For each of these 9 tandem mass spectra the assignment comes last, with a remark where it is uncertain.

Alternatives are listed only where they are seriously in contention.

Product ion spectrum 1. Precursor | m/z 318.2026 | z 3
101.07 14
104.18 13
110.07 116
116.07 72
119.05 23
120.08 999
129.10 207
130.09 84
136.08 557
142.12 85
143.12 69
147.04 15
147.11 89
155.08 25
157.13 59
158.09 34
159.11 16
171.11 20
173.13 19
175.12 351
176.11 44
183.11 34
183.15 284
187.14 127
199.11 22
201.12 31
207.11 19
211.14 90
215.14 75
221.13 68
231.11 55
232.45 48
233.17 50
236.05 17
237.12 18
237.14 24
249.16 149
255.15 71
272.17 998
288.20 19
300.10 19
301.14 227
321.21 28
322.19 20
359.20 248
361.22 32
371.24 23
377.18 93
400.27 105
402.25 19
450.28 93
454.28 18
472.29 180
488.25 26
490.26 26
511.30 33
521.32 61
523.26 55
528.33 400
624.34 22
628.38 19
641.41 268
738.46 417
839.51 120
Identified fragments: 175.12 is y1 +R; 272.17 is y2 +P; 400.27 is y3 +K; 528.33 is y4 +Q; 641.41 is y5 +I; 321.21 is y5^2; 738.46 is y6 +P; 839.51 is y7 +T; 215.14 is b2 +IT; 158.09 is y1-NH3; 255.15 is y2-NH3; 511.30 is y4-NH3; 361.22 is y6-NH3^2; 187.14 is a2; 101.07 is imm Q
Top candidate: ITPIQKPR, 0.99
Modifications: none | Elemental formula: C43H77N13O11 | Monoisotopic mass: 951.5866 Da | Observed mass: 951.586 Da

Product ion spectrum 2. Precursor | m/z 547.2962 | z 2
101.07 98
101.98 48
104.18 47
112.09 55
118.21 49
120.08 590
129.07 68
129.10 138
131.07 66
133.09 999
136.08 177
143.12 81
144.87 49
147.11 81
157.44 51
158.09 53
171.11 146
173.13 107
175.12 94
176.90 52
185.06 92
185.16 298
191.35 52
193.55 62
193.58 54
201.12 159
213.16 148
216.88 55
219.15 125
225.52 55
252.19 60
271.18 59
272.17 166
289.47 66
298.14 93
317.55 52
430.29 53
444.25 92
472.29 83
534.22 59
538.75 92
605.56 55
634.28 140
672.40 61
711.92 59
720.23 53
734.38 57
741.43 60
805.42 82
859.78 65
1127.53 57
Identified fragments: no assignments
Top candidate: unidentified
Observed mass: 1092.578 Da

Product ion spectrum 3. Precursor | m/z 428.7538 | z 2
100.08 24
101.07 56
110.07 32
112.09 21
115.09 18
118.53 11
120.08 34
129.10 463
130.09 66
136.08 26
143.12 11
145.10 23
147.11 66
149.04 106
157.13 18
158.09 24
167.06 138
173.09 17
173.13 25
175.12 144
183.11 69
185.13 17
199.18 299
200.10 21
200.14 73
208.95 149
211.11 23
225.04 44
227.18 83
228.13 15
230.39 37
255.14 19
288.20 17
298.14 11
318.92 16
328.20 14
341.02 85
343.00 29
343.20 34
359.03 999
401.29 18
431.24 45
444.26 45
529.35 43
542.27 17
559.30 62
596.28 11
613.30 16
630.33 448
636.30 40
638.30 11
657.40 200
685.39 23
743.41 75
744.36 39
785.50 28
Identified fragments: 175.12 is y1 +R; 431.24 is y3 +QQ; 559.30 is y4 +Q; 630.33 is y5 +A; 743.41 is y6 +L; 227.18 is b2 +LL; 158.09 is y1-NH3; 542.27 is y4-NH3; 613.30 is y5-NH3; 199.18 is a2; 101.07 is imm Q; 112.09 is imm R-NH3
Top candidate: LLAQQQR, 0.90
Modifications: none | Elemental formula: C36H65N13O11 | Monoisotopic mass: 855.4926 Da | Observed mass: 855.493 Da

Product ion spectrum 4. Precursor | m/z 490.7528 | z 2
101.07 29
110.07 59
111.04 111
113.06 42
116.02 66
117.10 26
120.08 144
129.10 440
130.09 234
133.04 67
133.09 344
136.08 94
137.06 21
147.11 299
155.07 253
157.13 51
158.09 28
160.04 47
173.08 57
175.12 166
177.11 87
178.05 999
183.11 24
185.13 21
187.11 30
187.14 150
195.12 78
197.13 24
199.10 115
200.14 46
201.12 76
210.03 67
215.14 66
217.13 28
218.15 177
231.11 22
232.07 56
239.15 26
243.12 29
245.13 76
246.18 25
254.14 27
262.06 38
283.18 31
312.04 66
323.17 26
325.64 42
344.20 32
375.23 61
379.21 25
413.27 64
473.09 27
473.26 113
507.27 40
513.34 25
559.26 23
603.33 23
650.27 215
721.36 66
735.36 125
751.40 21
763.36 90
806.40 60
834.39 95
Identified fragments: no assignments
Top candidate: not identified
Observed mass: 979.491 Da

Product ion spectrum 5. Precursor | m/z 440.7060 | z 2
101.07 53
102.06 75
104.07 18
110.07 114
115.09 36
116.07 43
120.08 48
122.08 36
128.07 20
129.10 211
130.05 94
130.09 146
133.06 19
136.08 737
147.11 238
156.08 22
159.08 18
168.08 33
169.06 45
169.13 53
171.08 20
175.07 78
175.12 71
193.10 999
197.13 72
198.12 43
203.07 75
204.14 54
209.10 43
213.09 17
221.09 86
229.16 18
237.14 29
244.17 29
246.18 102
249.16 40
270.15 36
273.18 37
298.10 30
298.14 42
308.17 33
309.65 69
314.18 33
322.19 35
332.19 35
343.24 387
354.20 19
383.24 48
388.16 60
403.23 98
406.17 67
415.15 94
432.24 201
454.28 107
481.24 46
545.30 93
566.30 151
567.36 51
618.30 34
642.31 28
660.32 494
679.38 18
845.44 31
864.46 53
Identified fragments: 147.11 is y1 +K; 246.18 is y2 +V; 343.24 is y3 +P; 545.30 is y5 +SD; 660.32 is y6 +D; 221.09 is b2 +GY; 129.10 is y1-H2O; 130.09 is y1-NH3; 229.16 is y2-NH3; 642.31 is y6-H2O; 193.10 is a2; 169.13 is internal PV-CO; 175.07 is internal DS-CO; 197.13 is internal PV; 203.07 is internal DS; 213.09 is internal DP; 415.15 is internal DSDP; 136.08 is imm Y
Top candidate: GYDSDPVK, 0.75
Observed mass: 879.397 Da

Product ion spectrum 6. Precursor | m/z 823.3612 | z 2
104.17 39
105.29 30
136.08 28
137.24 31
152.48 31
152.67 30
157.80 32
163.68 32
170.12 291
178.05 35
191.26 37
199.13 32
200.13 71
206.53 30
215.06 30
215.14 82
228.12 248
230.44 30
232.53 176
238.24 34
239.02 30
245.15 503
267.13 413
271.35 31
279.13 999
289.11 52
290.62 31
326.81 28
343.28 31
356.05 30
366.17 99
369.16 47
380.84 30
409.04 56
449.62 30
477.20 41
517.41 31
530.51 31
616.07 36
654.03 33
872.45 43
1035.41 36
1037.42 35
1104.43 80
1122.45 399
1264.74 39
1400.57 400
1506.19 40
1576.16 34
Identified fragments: no assignments
Top candidate: not identified
Observed mass: 1644.708 Da

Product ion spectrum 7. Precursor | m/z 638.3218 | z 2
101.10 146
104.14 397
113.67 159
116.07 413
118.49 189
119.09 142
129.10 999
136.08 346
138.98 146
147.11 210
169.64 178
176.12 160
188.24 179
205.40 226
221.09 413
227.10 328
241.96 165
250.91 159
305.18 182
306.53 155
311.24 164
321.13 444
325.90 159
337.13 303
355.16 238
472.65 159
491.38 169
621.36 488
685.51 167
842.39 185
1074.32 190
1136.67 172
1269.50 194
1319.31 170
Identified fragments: no assignments
Top candidate: unknown
Observed mass: 1274.629 Da

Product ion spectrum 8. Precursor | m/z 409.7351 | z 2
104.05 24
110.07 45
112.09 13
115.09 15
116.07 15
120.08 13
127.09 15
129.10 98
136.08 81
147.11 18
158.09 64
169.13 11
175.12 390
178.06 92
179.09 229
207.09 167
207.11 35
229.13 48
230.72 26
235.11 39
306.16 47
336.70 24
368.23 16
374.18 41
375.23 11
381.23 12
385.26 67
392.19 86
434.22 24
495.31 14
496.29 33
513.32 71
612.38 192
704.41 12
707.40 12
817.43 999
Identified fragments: no assignments
Top candidate: unassigned
Observed mass: 817.456 Da

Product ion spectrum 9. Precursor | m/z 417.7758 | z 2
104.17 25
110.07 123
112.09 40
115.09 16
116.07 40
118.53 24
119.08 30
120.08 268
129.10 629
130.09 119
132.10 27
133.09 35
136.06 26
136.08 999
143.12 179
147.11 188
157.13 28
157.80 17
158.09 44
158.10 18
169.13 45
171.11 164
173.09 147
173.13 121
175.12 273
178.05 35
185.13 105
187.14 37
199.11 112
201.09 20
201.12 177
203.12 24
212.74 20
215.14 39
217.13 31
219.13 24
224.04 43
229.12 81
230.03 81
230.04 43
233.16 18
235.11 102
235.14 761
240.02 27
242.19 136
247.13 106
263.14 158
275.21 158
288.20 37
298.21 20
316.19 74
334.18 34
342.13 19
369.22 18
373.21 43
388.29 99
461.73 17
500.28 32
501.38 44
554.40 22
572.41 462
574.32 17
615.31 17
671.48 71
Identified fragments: 147.11 is y1 +K; 275.21 is y2 +K; 388.29 is y3 +L; 501.38 is y4 +L; 572.41 is y5 +A; 671.48 is y6 +V; 263.14 is b2 +YV; 334.18 is b3 +A; 129.10 is y1-H2O; 130.09 is y1-NH3; 235.14 is a2; 143.12 is internal VA-CO; 157.13 is internal AL-CO; 171.11 is internal VA; 185.13 is internal AL; 242.19 is internal LK; 298.21 is internal ALL; 136.08 is imm Y
Top candidate: YVALLKK, 0.95
Modifications: none | Elemental formula: C41H71N9O9 | Monoisotopic mass: 833.5375 Da | Observed mass: 833.537 Da

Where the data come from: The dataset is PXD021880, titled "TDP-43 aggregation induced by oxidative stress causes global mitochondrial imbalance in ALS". Origin (species): Mus musculus. Protease: trypsin. The instrument in this experiment was Q Exactive HF. Where isotope peaks gave a fragment's charge, it was converted to its singly charged m/z.